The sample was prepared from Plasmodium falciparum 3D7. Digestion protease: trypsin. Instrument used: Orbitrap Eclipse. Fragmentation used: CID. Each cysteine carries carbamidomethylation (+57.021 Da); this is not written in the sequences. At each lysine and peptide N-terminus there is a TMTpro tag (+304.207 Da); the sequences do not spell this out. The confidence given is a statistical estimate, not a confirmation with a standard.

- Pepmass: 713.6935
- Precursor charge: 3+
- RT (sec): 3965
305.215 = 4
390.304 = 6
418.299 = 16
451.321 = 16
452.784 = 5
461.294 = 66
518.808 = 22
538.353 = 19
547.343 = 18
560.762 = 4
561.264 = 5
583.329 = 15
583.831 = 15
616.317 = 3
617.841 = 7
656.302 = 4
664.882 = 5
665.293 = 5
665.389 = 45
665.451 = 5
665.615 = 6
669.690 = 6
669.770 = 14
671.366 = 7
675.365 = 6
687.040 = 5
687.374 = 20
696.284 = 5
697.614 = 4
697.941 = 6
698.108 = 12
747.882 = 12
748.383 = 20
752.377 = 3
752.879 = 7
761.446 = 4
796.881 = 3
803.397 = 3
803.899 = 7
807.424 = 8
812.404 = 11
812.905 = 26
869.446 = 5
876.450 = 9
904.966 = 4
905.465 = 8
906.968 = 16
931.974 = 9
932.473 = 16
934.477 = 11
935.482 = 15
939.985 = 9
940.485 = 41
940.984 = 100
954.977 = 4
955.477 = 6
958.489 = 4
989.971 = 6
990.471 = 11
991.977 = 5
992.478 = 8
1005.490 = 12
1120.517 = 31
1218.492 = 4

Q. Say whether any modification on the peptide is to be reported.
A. Yes, the peptide is modified: phosphorylation on S5.

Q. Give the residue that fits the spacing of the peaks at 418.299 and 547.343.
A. A residue mass of 129.043, that of glutamate (E), matches the observed gap of 129.044.

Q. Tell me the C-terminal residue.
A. Lysine, i.e. K.

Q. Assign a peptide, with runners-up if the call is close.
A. IEMES[Phospho]EDLNRSK, probability 99%

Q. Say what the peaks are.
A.
ion	m/z
whole tag	305.22
a1	390.30
b1	418.30
y1	451.32
y5-17^2+	452.78
y5^2+	461.29
y6^2+	518.81
y2	538.35
b2	547.34
y7^2+	583.33
y7^2+ 13C	583.83
y8-98^2+	617.84
y10-98^2+	747.88
y10-98^2+ 13C	748.38
b10-98^2+	752.38
b4	807.42
y11-98^2+	812.40
b5-98	876.45
b6-98	1005.49
b7-98	1120.52
b7	1218.49